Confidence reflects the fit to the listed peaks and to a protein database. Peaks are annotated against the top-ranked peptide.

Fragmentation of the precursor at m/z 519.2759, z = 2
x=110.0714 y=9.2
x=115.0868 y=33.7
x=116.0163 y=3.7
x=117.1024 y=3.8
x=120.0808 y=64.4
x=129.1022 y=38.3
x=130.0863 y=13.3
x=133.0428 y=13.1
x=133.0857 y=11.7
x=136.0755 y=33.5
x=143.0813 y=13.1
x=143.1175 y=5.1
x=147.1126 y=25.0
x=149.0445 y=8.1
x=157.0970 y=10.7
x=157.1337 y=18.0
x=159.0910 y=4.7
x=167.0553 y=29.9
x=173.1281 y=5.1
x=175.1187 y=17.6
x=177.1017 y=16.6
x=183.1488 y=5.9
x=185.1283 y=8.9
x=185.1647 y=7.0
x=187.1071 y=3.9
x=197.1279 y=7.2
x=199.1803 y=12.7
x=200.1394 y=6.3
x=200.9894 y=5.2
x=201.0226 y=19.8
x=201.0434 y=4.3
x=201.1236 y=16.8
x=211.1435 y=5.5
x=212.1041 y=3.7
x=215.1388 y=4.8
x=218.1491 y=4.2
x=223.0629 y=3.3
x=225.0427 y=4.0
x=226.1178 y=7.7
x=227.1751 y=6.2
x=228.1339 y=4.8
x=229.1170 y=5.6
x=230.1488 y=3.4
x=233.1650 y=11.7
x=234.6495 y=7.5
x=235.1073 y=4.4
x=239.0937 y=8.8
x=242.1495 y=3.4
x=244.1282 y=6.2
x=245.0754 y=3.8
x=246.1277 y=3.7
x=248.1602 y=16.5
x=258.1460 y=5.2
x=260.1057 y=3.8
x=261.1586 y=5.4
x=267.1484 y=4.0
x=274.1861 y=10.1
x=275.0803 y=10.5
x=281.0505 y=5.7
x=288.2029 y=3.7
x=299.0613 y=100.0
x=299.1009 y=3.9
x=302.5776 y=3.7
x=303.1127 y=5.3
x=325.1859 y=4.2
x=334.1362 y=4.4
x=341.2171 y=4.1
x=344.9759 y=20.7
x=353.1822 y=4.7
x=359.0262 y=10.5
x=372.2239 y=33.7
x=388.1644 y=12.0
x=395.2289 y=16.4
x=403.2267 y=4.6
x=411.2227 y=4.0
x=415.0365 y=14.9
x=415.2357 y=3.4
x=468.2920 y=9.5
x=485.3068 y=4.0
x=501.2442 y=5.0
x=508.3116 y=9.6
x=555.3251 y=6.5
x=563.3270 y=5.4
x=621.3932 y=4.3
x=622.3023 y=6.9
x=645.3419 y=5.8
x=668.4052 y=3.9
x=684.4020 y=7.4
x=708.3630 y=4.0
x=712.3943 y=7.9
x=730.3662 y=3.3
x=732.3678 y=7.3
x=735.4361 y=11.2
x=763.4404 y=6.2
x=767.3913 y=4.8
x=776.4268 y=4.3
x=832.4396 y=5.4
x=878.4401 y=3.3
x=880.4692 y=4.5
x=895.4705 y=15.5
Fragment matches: {"147.1126": "y1", "248.1602": "y2", "395.2289": "y3", "508.3116": "y4", "621.3932": "y5", "735.4361": "y6", "895.4705": "y7", "143.0813": "b1", "303.1127": "b2", "129.1022": "y1-H2O", "130.0863": "y1-NH3", "230.1488": "y2-H2O", "878.4401": "y7-NH3", "115.0868": "a1", "341.2171": "internal NIL", "388.1644": "internal C(cam)NI", "120.0808": "imm(F)", "133.0428": "imm(C(cam))"}
Match: (carb)-VC(cam)NILFTK
Confidence: highly likely, 90%
PTMs: carbamylation on the N-terminus and carbamidomethylation on C2; Molecular formula: C46H76N12O13S; Precursor mass error: -0.3 ppm; Intensity explained: 29%; Bond coverage: 7 of 7; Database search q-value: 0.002; Protein: Uncharacterized protein (GEV33_008517, A0A8J6HH50); Location: 553-560; Taxon: Tenebrio molitor; Order not fixed by the main ion series: none

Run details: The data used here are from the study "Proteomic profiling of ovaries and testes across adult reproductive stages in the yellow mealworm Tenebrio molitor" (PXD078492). Species of origin: Tenebrio molitor. Recorded for this sample: material: ovary; time: 1 days post-eclosion. The protease used was trypsin. Note that the data were acquired on Q Exactive HF with HCD fragmentation.